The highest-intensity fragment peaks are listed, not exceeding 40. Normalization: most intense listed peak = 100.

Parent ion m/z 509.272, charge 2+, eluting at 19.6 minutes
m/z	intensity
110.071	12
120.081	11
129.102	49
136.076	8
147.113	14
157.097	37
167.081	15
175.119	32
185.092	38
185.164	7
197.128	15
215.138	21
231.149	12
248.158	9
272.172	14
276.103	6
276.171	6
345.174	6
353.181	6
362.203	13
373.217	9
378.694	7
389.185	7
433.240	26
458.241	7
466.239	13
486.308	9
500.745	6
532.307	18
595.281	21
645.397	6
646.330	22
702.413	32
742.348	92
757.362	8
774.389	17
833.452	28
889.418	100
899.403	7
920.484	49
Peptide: PSMGLVANTK
Match probability: 99%
Modifications: none
Formula: C43H76N12O14S
Monoisotopic mass: 1016.5325 Da
Matched intensity: 43%
Protein: Monocarboxylate transporter 1 (SLC16A1, Q3MHW6)
Location: 314-323
Precursor neutral mass: 1016.529 Da
Order taken from the database: none
Fragment matches:
110.071	12	none
120.081	11	none
129.102	49	y1-H2O
136.076	8	none
147.113	14	y1
157.097	37	a2
167.081	15	b2-H2O
175.119	32	none
185.092	38	b2
185.164	7	none
197.128	15	none
215.138	21	none
231.149	12	none
248.158	9	y2
272.172	14	none
276.103	6	SMG internal
276.171	6	none
345.174	6	y3-NH3
353.181	6	none
362.203	13	y3
373.217	9	none
378.694	7	none
389.185	7	SMGL internal
433.240	26	y4
458.241	7	none
466.239	13	none
486.308	9	none
500.745	6	none
532.307	18	y5
595.281	21	none
645.397	6	y6
646.330	22	none
702.413	32	y7
742.348	92	none
757.362	8	none
774.389	17	none
833.452	28	y8
889.418	100	none
899.403	7	none
920.484	49	y9

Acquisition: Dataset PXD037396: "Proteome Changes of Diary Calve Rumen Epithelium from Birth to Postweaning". Sampled organism(s): Bos taurus. Sample details: strain: Holstein; material: rumen epithelium. The peptides result from digestion with trypsin. The mass spectrometer used was Q Exactive HF, with HCD as the fragmentation method.